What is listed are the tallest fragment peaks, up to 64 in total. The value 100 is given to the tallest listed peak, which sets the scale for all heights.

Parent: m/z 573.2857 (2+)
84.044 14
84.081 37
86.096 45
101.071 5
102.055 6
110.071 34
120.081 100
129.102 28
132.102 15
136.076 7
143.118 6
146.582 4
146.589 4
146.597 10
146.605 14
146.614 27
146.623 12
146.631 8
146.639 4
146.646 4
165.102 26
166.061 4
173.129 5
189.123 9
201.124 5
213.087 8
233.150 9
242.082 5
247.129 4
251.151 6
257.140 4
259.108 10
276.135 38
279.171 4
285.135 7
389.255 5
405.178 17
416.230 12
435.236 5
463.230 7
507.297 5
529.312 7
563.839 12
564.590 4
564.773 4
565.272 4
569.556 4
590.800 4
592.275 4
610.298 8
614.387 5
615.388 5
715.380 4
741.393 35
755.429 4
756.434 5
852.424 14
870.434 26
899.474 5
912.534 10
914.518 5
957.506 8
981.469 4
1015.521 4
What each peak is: 132.102 is y1 | 279.171 is y2 | 416.230 is y3 | 529.312 is y4 | 741.393 is y6 | 870.434 is y7 | 276.135 is b2 | 405.178 is b3 | 852.424 is y7-18 | 981.469 is y8-17 | 259.108 is b2-17 | 564.773 is prec-17(2+) | 213.087 is int PD | 251.151 is int IH | 257.140 is int HF-28 | 285.135 is int HF | 463.230 is int PDIH | 610.298 is int PDIHF | 84.044 is imm. E-18 | 86.096 is imm. L/I | 101.071 is imm. Q | 102.055 is imm. E | 110.071 is imm. H | 120.081 is imm. F | 565.272 is prec-17(2+) M+1
ID: FQEPDIHFL (very high, 99%)
Modified residues: none
Calculated mass: 1144.5553 Da
Precursor mass error: +1.3 ppm
Explained intensity: 57%
Cleavages seen: 6 of 8
Protein match: Phosphatidylinositol polyphosphate 5-phosphatase type IV (INPP5E, Q9NRR6)
Residues: 523-531
Protein's organism: Homo sapiens
Measured neutral mass: 1144.557 Da

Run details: The sample material stems from Homo sapiens. Conditions of this sample: run type: fraction series; strain: SK-N-MC expressing HLA-A*02:01; material: cells; health: Ewing sarcoma; treatment: interferon gamma; dose: 100 IU/mL; time: 24 h; extract: HLA class I peptides (bb7.2 immunoprecipitation); fraction: 9. Enzyme: none (no digestion step). Measured on Orbitrap Fusion (HCD).